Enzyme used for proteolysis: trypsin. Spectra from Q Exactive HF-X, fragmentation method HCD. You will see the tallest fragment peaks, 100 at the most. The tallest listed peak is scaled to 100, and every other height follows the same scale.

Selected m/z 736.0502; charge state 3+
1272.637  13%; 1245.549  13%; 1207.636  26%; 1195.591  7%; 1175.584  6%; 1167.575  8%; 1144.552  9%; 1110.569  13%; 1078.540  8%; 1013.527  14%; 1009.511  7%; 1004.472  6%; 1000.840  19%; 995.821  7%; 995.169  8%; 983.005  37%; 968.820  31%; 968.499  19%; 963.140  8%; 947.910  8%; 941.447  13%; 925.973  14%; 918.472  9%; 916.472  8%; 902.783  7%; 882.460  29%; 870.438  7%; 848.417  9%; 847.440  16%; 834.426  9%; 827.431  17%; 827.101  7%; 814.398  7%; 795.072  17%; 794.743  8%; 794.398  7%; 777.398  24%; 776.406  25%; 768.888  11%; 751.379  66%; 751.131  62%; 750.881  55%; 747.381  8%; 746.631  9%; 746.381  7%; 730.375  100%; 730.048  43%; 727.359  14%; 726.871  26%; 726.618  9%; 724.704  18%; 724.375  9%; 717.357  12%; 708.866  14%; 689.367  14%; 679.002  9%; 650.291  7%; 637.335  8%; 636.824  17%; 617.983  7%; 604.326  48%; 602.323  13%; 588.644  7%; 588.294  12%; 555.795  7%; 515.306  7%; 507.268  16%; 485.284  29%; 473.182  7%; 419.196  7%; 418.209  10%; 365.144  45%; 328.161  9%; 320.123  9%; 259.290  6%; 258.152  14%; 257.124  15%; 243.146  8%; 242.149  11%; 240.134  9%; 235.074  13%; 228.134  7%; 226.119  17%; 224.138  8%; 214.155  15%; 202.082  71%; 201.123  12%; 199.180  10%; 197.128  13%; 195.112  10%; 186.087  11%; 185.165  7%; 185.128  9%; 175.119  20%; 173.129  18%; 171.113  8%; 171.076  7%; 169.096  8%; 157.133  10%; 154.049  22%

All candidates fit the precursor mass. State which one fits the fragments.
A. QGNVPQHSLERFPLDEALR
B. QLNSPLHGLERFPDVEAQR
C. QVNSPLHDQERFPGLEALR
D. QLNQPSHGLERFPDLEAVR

Final answer: B, QLNSPLHGLERFPDVEAQR.

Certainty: 99%
Peak labels: 175.119 y1; 214.155 a2; 224.138 b2-H2O; 242.149 b2; 602.323 y5; 708.866 y12++; 717.357 y6; 730.048 precursor-H2O+++; 730.375 precursor-NH3+++; 768.888 y13-NH3++; 777.398 y13++; 794.398 b14-NH3++; 814.398 y7; 847.440 b8; 882.460 y15++; 925.973 y16++; 983.005 y17++